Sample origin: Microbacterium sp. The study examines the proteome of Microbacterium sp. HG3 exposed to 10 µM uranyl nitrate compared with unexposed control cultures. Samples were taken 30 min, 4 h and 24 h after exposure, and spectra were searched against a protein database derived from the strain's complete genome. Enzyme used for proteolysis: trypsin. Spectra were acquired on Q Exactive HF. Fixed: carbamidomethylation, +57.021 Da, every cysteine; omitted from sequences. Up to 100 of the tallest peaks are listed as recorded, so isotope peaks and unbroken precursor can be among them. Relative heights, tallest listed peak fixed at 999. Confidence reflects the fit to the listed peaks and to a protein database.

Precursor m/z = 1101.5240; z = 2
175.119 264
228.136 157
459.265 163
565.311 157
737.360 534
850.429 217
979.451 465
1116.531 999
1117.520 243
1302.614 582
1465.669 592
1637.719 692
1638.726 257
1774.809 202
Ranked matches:
1) LNLSHGDYSVHENNYANVR, high, 99%
Elemental formula: C94H140N30O32 | Intensity explained: 96% | Bond coverage: 10 of 18 | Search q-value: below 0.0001 | Measured neutral mass: 2201.033 Da
Fragment matches:
175.119,y1
459.265,y4
850.429,y7
979.451,y8
1116.531,y9
1302.614,y11
1465.669,y12
1637.719,y14
1774.809,y15
228.136,b2
565.311,b5
737.360,b7
1638.726,y14+i